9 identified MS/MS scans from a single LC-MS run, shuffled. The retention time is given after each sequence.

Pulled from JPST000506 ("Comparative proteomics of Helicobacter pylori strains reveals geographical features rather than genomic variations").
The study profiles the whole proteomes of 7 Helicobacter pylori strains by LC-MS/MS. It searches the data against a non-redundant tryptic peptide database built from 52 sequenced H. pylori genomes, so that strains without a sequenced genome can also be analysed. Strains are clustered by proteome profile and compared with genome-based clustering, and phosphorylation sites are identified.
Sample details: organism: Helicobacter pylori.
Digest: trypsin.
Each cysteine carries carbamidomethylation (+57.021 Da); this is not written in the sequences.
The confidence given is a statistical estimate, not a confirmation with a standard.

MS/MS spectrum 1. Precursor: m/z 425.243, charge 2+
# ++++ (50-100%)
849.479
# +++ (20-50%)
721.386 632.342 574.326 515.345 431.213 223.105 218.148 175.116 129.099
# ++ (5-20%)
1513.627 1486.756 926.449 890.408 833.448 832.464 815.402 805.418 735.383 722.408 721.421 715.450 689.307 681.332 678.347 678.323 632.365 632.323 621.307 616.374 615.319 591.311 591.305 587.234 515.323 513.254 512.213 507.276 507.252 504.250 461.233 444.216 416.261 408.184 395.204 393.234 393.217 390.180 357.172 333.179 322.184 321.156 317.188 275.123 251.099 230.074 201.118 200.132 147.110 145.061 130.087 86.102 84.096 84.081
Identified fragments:
849.479: precursor
721.386: y6
218.148: y2
574.326: y5
632.342: b5
615.319: b5-NH3
84.081: imm K-NH3
461.233: y4
147.110: y1
444.216: y4-NH3
333.179: y3
130.087: y1-NH3
Peptide: KFLQDAK, 99%
Recorded at 87.6 min

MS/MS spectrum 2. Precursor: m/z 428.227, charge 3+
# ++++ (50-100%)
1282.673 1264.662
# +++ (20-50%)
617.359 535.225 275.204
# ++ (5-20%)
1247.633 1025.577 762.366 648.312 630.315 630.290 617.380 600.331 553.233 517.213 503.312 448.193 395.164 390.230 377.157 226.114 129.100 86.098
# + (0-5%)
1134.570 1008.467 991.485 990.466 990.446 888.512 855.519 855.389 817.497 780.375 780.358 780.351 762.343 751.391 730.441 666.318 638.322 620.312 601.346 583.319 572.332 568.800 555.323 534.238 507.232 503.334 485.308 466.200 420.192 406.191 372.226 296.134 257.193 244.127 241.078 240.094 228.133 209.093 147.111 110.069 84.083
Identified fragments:
1282.673: precursor
535.225: b5-H2O
275.204: y2
617.359: y5
1025.577: y9
503.312: y4
390.230: y3
600.331: y5-NH3
648.312: b6-H2O
377.157: b3-H2O
86.098: imm L/I
553.233: b5
448.193: b4-H2O
129.100: y1-H2O
395.164: b3
666.318: b6
888.512: y8
762.343: b7-H2O
990.466: b9-H2O
244.127: DK internal
466.200: b4
240.094: b2-H2O
1008.467: b9
638.322: a6
568.800: y10-NH3^2+
730.441: y6
147.111: y1
110.069: imm H
257.193: y2-H2O
228.133: LN internal
485.308: y4-H2O
372.226: y3-H2O
780.358: b7
241.078: b2-NH3
296.134: HAS internal
Peptide: EQHASLNLDKK, 99%
Recorded at 89.2 min

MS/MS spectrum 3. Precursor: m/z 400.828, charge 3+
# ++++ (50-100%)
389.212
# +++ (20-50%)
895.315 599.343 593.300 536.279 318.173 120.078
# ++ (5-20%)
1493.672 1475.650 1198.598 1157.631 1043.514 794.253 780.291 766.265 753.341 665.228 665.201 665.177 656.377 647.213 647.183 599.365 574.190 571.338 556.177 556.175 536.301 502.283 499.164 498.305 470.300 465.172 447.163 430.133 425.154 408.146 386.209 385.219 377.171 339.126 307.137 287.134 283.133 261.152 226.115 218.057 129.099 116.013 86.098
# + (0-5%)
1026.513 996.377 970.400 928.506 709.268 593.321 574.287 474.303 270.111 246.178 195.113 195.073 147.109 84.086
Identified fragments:
389.212: y4
318.173: y3
120.078: imm F
536.279: y5
593.300: y6
430.133: b4-H2O
665.201: b6
647.183: b6-H2O
753.341: y7
377.171: y7^2+
794.253: b7-H2O
261.152: y2
218.057: GC internal
270.111: b3-H2O
195.113: y4^2+
970.400: y9
Peptide: ETGCCGFAGNK, 99%
Recorded at 97.2 min

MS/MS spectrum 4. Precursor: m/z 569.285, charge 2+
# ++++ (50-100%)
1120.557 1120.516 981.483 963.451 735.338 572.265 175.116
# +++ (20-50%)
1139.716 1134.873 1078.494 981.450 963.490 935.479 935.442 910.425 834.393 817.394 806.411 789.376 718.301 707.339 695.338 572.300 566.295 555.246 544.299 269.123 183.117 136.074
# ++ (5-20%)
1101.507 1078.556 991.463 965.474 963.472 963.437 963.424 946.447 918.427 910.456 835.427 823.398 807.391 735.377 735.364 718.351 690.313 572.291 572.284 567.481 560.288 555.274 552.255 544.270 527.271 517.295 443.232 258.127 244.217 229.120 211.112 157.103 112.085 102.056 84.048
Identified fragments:
735.338: b6
175.116: y1
963.451: b8
910.425: y7
981.450: y8
566.295: y4
555.246: b5-NH3
817.394: b7-NH3
695.338: y5
136.074: imm Y
572.284: b5
823.398: y6
443.232: b4
102.056: imm E
560.288: precursor-H2O^2+
Peptide: RASQEYVER, 99%
Recorded at 76.8 min

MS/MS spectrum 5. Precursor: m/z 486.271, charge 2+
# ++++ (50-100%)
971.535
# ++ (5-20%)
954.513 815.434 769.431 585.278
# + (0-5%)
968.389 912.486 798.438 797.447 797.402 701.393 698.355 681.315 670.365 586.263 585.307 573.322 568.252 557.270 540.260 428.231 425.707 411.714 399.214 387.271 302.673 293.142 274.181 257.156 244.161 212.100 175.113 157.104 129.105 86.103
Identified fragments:
971.535: precursor
585.278: b5
815.434: y7
698.355: b6
568.252: b5-NH3
387.271: y3
670.365: a6
257.156: y2-NH3
701.393: y6
399.214: b3
293.142: b5^2+
Peptide: RNQGEIVR, 99%
Recorded at 68.1 min

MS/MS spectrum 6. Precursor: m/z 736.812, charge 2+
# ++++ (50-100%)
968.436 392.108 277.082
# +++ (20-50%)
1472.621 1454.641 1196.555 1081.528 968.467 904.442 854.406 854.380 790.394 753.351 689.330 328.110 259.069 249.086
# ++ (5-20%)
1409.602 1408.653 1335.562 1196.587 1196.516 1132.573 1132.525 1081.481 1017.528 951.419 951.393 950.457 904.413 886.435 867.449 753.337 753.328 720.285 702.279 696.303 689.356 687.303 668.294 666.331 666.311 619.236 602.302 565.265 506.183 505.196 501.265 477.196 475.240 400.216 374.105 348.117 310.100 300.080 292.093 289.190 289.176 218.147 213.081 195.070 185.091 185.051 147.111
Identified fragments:
392.108: b3
277.082: b2
968.436: y9
854.380: y8
1196.555: y11
249.086: a2
1472.621: precursor
753.351: y7
1081.528: y10
790.394: y8-CH4SO
505.196: b4
951.419: y9-NH3
218.147: y2
565.265: y5
374.105: b3-H2O
619.236: b5
289.190: y3
720.285: b6
702.279: b6-H2O
400.216: y4-H2O
501.265: y5-CH4SO
147.111: y1
666.311: y6
Peptide: M(ox)EDLNTSTM(ox)EAAK, 99%
Recorded at 105.4 min

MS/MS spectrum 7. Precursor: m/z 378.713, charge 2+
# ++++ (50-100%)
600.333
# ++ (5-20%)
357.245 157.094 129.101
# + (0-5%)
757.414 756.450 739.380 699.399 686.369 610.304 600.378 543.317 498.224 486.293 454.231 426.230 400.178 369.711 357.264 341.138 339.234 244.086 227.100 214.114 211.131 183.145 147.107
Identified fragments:
600.333: y6
129.101: a2
357.245: y3
157.094: b2
543.317: y5
227.100: EP internal
699.399: y7
369.711: precursor-H2O^2+
486.293: y4
339.234: y3-H2O
400.178: b5
214.114: b3
Peptide: GVGGEPIK, 99%
Recorded at 87.7 min

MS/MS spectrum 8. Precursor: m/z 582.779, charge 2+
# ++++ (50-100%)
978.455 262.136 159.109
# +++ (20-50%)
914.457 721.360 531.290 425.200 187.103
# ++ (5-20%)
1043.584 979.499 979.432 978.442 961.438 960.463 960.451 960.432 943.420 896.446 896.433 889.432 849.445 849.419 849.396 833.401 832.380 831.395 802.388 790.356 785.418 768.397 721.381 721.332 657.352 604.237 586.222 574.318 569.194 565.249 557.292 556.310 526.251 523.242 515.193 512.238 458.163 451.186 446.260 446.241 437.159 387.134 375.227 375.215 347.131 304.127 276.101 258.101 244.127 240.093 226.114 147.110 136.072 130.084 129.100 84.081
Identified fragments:
978.455: y8
262.136: y2
914.457: y8-CH4SO
721.360: y6
446.260: y4
574.318: y5
849.419: y7
375.227: y3
831.395: y7-H2O
961.438: y8-NH3
960.451: y8-H2O
557.292: y5-NH3
244.127: y2-H2O
785.418: y7-CH4SO
832.380: y7-NH3
556.310: y5-H2O
84.081: imm K-NH3
130.084: y1-NH3
790.356: b7
Peptide: SVEQM(ox)QALDK, 99%
Recorded at 92.3 min

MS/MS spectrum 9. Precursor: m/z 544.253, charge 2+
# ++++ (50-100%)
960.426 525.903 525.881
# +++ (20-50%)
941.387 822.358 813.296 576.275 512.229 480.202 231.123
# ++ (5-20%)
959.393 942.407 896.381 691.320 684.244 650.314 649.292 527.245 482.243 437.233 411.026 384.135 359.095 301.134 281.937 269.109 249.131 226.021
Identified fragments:
941.387: b7
480.202: y7^2+
512.229: b4
576.275: y4
822.358: y6
649.292: b5
249.131: b2-NH3
959.393: y7
Peptide: KHMDHYEK, 95%
Recorded at 53.1 min